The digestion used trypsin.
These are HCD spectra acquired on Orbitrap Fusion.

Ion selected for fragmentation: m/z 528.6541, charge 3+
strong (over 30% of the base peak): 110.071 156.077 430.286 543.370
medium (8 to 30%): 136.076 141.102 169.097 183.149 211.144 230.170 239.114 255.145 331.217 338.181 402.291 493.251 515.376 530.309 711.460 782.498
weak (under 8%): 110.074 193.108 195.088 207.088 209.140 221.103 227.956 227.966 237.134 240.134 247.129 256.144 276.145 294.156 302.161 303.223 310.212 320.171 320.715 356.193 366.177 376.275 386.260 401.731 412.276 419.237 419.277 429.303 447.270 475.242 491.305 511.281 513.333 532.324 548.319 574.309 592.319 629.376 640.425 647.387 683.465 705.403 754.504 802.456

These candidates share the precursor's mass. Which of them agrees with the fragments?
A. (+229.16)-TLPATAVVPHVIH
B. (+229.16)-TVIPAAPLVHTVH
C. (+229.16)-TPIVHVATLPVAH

Option B. For the b and y ions, the match counts are 2 for A, 15 for B and 3 for C.

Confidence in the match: 99%
Annotated peaks: {"110.071": "imm. H", "141.102": "PA-CO internal", "156.077": "y1", "169.097": "PA internal", "183.149": "IP-CO internal", "211.144": "IP internal", "221.103": "HT-H2O internal", "230.170": "cleaved tag", "237.134": "y2-H2O", "239.114": "HT internal", "240.134": "PAA internal", "247.129": "y4++", "255.145": "y2", "303.223": "a1", "310.212": "VIP internal", "331.217": "b1", "338.181": "y3-H2O", "356.193": "y3", "401.731": "y7++", "402.291": "a2", "412.276": "b2-H2O", "430.286": "b2", "447.270": "PLVH internal", "475.242": "y4-H2O", "493.251": "y4", "515.376": "a3", "543.370": "b3", "548.319": "PLVHT internal", "574.309": "y5-H2O", "592.319": "y5", "640.425": "b4", "647.387": "PLVHTV internal", "683.465": "a5", "705.403": "y6", "711.460": "b5", "754.504": "a6", "782.498": "b6", "802.456": "y7"}